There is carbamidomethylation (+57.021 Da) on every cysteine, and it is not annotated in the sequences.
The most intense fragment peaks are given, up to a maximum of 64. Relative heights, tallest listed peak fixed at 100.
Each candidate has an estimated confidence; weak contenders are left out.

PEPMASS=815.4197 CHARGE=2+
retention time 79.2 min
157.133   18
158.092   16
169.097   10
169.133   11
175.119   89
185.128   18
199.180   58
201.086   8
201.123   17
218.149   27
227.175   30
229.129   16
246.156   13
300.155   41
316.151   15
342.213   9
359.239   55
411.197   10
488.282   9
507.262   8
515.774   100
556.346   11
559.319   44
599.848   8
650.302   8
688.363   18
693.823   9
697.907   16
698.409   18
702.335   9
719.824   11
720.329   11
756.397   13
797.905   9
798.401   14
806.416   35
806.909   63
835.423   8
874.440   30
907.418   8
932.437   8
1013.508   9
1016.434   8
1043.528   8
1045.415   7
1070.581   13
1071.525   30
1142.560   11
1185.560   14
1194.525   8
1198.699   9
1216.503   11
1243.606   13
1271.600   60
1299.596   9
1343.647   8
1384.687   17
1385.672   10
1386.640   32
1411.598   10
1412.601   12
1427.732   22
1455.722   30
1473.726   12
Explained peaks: 175.119 y1, 246.156 y2, 359.239 y3, 488.282 y4, 559.319 y5, 688.363 y6, 874.440 y7, 515.774 y8^2, 702.335 y12^2, 227.175 b2, 756.397 b7, 1071.525 b9, 1142.560 b10, 1271.600 b11, 1384.687 b12, 1455.722 b13, 158.092 y1-17, 229.129 y2-17, 342.213 y3-17, 1013.508 y8-17, 507.262 y8-17^2, 1185.560 y10-17, 1299.596 y11-17, 650.302 y11-17^2, 1386.640 y12-17, 693.823 y12-17^2, 199.180 a2, 1043.528 a9, 1243.606 a11, 1427.732 a13, 806.416 prec-18^2, 806.909 prec-17^2, 157.133 internal IA-28, 185.128 internal IA, 201.086 internal EA, 201.123 internal LS
Peptide call: LLSNGDRWEAEIAR [firm, 99%]
Monoisotopic mass: 1628.8271 Da
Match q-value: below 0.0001
From protein: NADH-quinone oxidoreductase subunit I (nuoI, Q5LPS9)
Position in protein: 142-155
Species: Ruegeria pomeroyi
Stretches of unproven order: S3-D6

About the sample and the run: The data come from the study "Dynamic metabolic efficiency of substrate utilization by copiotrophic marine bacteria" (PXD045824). Species in the dataset: Alteromonas macleodii and Ruegeria pomeroyi DSS-3. Sample details: strain: DSS-3; material: cells; medium: acetate. Enzyme: trypsin. Note that the instrument was Orbitrap Fusion.